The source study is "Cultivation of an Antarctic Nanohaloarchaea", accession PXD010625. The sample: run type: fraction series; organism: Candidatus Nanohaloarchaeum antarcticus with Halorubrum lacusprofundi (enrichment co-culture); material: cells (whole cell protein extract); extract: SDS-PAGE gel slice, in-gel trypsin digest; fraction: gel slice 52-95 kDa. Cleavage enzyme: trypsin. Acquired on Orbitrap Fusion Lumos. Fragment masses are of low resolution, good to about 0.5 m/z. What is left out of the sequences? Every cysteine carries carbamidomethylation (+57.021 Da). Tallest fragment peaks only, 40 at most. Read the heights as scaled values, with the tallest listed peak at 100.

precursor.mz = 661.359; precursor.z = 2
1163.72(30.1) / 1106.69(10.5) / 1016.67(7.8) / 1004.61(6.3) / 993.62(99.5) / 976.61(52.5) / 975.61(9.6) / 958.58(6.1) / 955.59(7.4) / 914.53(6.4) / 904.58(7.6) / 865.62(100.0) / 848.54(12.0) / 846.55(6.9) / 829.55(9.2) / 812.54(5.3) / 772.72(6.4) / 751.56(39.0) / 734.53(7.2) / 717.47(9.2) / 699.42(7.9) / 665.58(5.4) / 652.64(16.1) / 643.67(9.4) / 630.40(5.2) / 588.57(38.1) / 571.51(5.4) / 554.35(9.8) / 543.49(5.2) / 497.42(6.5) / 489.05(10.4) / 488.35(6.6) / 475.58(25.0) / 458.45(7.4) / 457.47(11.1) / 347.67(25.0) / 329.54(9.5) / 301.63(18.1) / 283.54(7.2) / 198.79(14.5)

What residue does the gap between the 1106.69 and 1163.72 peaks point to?
The gap amounts to 57.03; the matching residue is glycine (G) at residue mass 57.02.

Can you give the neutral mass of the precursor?
1320.703 Da [(m/z − 1.00728) × 2].

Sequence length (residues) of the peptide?
12 residues.

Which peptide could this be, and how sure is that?
GTGLQNYLQSLK
Reliability: 0.99

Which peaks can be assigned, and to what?
b_4 or y_3-H2O (329.54), b_5 (457.47), y_4 (475.58), y_8++ (497.42), a_6 (543.49), y_5 (588.57), p-H2O++ (652.64), b_7-NH3 (717.47), y_6 (751.56), b_8-H2O (829.55), y_7-NH3 (848.54), y_7 (865.62), b_9-NH3 (958.58), b_9 (975.61), y_8-NH3 (976.61), y_8 (993.62), y_9 (1106.69), y_10 (1163.72)

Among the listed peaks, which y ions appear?
y4, y5, y6, y7, y8, y9 and y10.